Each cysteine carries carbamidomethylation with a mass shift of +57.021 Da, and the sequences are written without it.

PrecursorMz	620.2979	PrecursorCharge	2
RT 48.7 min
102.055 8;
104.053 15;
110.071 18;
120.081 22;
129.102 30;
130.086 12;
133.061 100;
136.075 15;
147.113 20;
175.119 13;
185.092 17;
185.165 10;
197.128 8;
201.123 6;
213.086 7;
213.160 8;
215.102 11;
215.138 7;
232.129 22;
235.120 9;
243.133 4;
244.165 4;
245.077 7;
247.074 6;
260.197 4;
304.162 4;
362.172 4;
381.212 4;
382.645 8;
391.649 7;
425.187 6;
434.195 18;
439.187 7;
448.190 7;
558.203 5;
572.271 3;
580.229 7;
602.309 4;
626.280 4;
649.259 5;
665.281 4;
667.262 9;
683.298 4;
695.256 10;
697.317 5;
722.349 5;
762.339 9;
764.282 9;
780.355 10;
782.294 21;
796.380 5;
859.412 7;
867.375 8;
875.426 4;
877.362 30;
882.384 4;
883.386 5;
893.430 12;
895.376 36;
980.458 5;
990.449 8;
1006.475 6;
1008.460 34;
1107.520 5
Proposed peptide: DPSEEHSLLVN - almost certain, 99%
PTMs: none; Molecular formula: C52H82N14O21; Calculated mass: 1238.5779 Da; Mass error: +2.7 ppm; Explained intensity: 57%; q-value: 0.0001; Neutral mass: 1238.581 Da; Order not shown by the fragments: D1-P2, S3-E5
Fragment annotation: [(133.061, "y1"), (895.376, "b8"), (1008.460, "b9"), (877.362, "b8-H2O"), (232.129, "y2"), (782.294, "b7"), (110.071, "imm H"), (185.092, "a2"), (215.102, "y2-NH3"), (695.256, "b6"), (185.165, "int(LV-CO)"), (764.282, "b7-H2O"), (667.262, "a6"), (990.449, "b9-H2O"), (213.160, "int(LV)"), (382.645, "b7-H2O^2"), (102.055, "imm E"), (867.375, "a8"), (439.187, "b8-H2O^2"), (213.086, "b2"), (448.190, "b8^2"), (391.649, "b7^2"), (201.123, "int(SL)"), (980.458, "a9"), (1107.520, "b10"), (558.203, "b5")]

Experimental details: Organism: Homo sapiens. The proteins were cleaved with trypsin. The instrument in this experiment was Q Exactive Plus; ions were fragmented by HCD.